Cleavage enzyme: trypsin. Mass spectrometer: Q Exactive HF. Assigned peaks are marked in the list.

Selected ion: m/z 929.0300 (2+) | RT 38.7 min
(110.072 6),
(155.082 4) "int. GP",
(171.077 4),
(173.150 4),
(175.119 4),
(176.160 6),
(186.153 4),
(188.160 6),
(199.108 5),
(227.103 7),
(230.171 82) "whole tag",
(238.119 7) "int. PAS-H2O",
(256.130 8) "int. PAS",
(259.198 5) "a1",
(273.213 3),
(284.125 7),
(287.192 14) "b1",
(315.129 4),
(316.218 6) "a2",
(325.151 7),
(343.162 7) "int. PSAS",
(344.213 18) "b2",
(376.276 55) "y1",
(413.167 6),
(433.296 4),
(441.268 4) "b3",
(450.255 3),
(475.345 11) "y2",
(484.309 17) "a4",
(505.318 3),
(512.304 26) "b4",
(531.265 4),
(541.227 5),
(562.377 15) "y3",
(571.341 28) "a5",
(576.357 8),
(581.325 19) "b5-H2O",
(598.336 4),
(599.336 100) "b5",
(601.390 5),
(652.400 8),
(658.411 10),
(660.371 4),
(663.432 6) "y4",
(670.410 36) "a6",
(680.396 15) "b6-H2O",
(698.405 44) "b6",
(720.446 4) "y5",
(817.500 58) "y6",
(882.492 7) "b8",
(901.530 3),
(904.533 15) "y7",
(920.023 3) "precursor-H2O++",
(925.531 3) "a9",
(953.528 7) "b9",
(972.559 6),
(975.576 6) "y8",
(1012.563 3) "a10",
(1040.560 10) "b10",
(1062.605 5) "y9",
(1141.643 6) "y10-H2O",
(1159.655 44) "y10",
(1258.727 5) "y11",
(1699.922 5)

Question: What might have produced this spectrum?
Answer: (+229.16)-GGPASVPSASPGTSVK(+229.16)
Reliability: 99%

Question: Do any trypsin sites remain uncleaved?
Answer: None were missed.

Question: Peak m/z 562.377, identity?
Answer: The annotation at m/z 562.377 is y3, which stands for the last 3 residues (SVK), charge 1+.

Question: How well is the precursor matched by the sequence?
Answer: Calc. m/z 929.0277, error +2.4 ppm.

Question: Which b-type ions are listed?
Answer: b1, b2, b3, b4, b5, b6, b8, b9 and b10.